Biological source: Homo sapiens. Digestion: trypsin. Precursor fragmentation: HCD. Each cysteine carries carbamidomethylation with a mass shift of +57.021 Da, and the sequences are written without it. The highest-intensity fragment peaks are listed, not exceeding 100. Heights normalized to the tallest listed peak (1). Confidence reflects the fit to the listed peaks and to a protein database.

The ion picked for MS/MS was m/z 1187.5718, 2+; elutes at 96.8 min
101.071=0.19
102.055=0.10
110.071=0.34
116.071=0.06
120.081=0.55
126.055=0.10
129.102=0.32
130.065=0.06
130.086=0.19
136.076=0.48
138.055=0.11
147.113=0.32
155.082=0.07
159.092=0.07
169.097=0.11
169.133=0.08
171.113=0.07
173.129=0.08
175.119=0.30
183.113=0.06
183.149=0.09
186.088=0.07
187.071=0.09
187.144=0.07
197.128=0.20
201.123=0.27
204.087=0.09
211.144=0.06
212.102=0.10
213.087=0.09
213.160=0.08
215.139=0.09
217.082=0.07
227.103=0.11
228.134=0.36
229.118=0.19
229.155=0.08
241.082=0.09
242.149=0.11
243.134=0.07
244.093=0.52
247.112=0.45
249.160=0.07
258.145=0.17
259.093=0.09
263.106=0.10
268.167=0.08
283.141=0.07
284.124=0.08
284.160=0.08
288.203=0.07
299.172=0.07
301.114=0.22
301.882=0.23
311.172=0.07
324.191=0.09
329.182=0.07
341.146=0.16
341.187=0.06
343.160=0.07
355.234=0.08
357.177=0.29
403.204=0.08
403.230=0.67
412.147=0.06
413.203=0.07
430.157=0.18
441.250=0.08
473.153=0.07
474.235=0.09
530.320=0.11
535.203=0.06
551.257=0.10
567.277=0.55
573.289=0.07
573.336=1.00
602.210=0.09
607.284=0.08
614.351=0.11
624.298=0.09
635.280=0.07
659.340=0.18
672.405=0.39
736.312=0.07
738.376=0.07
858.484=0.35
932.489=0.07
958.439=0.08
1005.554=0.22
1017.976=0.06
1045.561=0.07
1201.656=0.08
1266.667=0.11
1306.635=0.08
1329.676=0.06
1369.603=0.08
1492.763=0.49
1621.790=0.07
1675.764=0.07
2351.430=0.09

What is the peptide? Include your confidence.
[Gln->pyro-Glu]-QVINEGEEPENFFWVGIGAQK, 0.99

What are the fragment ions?
147.113 is y1; 403.230 is y4; 573.336 is y6; 672.405 is y7; 858.484 is y8; 1005.554 is y9; 1266.667 is y11; 1492.763 is y13; 1621.790 is y14; 324.191 is b3; 567.277 is b5; 624.298 is b6; 1369.603 is b12; 129.102 is y1-H2O; 130.086 is y1-NH3; 258.145 is y2-NH3; 329.182 is y3-NH3; 738.376 is y13-NH3++; 736.312 is b7-NH3; 183.113 is a2; 228.134 is internal-GIG; 242.149 is internal-IGA; 299.172 is internal-GIGA; 301.114 is internal-NEG; 341.146 is internal-PEN; 357.177 is internal-INE; 430.157 is internal-NEGE; 635.280 is internal-PENFF; 101.071 is imm. Q; 102.055 is imm. E; 120.081 is imm. F; 159.092 is imm. W

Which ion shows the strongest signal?
The peak at m/z 573.336 comes from y6, that is, the last 6 residues (GIGAQK), charge 1+.

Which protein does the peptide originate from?
Protein flightless-1 homolog (FLII, Q13045), residues 1132 to 1152.

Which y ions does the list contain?
y1, y4, y6, y7, y8, y9, y11, y13 and y14.